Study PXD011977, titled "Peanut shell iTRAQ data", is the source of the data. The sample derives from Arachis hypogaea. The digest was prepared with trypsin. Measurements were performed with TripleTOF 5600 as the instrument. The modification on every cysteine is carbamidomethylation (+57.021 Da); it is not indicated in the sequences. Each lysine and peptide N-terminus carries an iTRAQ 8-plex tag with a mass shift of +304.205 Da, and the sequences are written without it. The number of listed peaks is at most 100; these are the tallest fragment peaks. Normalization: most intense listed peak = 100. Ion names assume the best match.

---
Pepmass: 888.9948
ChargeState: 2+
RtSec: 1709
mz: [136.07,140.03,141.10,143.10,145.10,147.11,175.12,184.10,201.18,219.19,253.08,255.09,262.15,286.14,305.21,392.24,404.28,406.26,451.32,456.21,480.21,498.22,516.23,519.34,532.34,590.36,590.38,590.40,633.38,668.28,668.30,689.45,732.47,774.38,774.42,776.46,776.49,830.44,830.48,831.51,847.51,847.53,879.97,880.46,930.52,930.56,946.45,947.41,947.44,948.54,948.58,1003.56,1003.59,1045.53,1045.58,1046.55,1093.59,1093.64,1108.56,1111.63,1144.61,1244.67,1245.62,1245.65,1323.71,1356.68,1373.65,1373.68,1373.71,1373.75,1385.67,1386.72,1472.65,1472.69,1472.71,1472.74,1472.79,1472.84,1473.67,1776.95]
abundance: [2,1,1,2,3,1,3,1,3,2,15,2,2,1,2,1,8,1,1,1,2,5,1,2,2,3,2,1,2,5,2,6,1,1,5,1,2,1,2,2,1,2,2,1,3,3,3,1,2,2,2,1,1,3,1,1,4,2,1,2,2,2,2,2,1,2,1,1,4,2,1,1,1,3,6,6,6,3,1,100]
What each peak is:
- 175.12: y1 +R
- 774.42: y7
- 946.45: y9 +GD
- 1045.53: y10 +V
- 1144.61: y11 +V
- 1245.65: y12 +T
- 1373.71: y13 +Q
- 404.28: b1 +V
- 532.34: b2 +Q
- 633.38: b3 +T
- 732.47: b4 +V
- 831.51: b5 +V
- 1003.59: b7 +GD
- 1356.68: y13-NH3
- 879.97: precursor-H2O++
Proposed sequence: VQTVVGDLATQGER
How sure: 0.90
Calculated mass: 1775.9684 Da
Mass error: +3.7 ppm
Matched intensity: 14%
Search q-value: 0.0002
Neutral mass: 1775.975 Da
Residues the ladder does not order: G6-D7, L8-E13